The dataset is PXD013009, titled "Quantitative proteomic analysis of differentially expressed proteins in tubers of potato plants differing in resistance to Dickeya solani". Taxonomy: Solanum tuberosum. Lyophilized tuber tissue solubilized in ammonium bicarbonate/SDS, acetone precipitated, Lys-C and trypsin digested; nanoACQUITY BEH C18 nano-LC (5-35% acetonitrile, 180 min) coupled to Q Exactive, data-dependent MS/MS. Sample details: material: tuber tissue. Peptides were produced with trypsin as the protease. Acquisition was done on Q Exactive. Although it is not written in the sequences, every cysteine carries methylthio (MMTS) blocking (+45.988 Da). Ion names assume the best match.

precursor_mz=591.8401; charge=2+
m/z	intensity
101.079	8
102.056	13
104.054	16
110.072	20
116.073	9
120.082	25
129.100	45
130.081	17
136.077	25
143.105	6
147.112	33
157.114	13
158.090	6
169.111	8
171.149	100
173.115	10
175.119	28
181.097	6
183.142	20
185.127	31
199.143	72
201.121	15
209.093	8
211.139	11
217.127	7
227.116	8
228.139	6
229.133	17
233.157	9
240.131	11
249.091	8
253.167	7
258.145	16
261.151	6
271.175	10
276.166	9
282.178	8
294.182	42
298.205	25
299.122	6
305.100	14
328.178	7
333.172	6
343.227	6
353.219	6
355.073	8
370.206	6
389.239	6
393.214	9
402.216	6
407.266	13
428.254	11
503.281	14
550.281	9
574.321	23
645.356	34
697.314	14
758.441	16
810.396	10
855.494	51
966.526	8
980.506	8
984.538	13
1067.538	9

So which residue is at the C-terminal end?
That is lysine (K).

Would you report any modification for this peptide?
Negative.

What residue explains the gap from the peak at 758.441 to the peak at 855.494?
A residue mass of 97.053, that of proline (P), matches the observed gap of 97.053.

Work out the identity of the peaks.
147.112 → y1 +K
389.239 → y3 +LE
503.281 → y4 +N
574.321 → y5 +A
645.356 → y6 +A
758.441 → y7 +L
855.494 → y8 +P
428.254 → y8^2
984.538 → y9 +E
199.143 → b2 +VV
258.145 → y2-18
966.526 → y9-18
171.149 → a2
353.219 → internal PLAA
370.206 → internal LAAN
102.056 → imm. E

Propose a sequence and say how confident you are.
VVEPLAANLEK
Certainty: 99%
Likely co-fragmented peptide: ISGLIYEETR (2+, m/z 590.81): y1 175.119, b2 201.121, y2 276.166, y5 697.314, y6 810.396, y8 980.506, y9 1067.538